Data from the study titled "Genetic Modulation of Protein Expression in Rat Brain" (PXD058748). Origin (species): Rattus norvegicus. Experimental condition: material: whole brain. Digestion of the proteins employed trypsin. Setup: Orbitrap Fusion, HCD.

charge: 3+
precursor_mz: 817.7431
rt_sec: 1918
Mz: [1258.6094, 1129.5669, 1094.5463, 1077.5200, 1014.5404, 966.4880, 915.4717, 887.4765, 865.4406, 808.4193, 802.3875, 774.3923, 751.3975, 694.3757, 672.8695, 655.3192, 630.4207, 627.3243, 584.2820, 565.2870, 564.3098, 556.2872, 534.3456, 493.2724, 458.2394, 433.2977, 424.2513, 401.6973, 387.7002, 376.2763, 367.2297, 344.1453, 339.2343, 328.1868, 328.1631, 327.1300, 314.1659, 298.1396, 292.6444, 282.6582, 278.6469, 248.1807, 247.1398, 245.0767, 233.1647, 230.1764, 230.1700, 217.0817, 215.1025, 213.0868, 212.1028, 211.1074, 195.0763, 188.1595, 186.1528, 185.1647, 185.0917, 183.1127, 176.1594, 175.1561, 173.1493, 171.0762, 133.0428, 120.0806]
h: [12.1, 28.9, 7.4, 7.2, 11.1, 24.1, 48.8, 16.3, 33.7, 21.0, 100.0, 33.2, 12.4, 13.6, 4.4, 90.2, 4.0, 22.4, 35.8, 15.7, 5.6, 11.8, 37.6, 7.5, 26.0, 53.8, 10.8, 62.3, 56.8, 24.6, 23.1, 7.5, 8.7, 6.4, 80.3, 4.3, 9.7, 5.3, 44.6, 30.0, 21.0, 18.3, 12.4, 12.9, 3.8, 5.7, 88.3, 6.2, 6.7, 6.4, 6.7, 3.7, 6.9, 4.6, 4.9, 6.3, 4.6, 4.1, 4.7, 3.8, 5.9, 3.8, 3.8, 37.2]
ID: (tmt)-HGC(cam)AFLVDEVQTGGGC(cam)TGK(tmt) [secure, 99%]
Calculated mass: 2450.2088 Da | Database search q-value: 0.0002 | Taxon: Rattus norvegicus | Observed mass: 2450.207 Da | Order taken from the database: none
Interpreted peaks:
802.3875	b5
655.3192	b4
230.1700	cleaved tag
328.1631	b4(2+)
401.6973	b5(2+)
433.2977	y2
915.4717	b6
292.6444	b3(2+)
534.3456	y3
120.0806	imm. F
584.2820	b3
865.4406	y7
774.3923	a5
1129.5669	b8
458.2394	b6(2+)
376.2763	y1
966.4880	y8
367.2297	b1
627.3243	a4
808.4193	y6
887.4765	a6
565.2870	b8(2+)
694.3757	y4
245.0767	internal DE
751.3975	y5
1258.6094	b9
556.2872	a3
1014.5404	b7
424.2513	b2
339.2343	a1
344.1453	internal VDE
1094.5463	y9
1077.5200	y9-NH3
215.1025	internal VD
328.1868	internal LVD
217.0817	internal DE-CO
133.0428	imm. C(cam)